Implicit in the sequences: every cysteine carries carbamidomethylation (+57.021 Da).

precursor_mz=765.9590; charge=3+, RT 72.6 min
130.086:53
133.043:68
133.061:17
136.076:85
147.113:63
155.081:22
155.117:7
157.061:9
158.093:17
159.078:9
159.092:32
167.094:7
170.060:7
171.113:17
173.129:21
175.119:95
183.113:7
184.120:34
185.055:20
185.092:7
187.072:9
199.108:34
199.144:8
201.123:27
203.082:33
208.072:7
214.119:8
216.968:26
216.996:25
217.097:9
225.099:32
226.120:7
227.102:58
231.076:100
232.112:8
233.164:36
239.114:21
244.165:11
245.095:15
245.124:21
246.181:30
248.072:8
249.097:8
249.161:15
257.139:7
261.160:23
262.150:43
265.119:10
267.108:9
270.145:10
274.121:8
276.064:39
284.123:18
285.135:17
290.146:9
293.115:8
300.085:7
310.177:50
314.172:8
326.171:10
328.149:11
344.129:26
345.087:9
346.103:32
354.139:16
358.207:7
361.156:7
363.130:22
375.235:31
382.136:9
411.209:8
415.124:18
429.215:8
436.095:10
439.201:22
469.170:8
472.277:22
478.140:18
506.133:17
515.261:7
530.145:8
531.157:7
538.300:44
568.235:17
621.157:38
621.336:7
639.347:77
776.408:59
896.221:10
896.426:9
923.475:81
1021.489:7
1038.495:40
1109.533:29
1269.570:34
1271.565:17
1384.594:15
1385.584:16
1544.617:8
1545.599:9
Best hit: (+42.01)-RYDCDCDCADFHTYLSR (prob. 0.90)
Monoisotopic mass: 2294.8779 Da | Error: -9.9 ppm | Share of listed intensity explained: 35% | Protein's organism: Homo sapiens | Neutral mass: 2294.855 Da | Order not shown by the fragments: R1-D5
Fragment matches: Imm-C(cam) 133.043, Imm-Y 136.076, y1-NH3+ 158.093, y1+ 175.119, y2-NH3+ 245.124, y2+ 262.150, y3-NH3+ 358.207, y3+ 375.235, int. CDC 436.095, int. HTYL 515.261, y4+ 538.300, y5-H2O+ 621.336, y5+ 639.347, y6+ 776.408, y7+ 923.475, y8-NH3+ 1021.489, y8+ 1038.495, y9+ 1109.533, y10+ 1269.570, y11+ 1384.594, y12+ 1544.617

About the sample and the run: The origin of the sample is Homo sapiens. Experimental condition: material: aqueous humor; method: label-free shotgun LC-MS/MS, Q Exactive. Digestion was done with trypsin. Fragment ions were generated by HCD.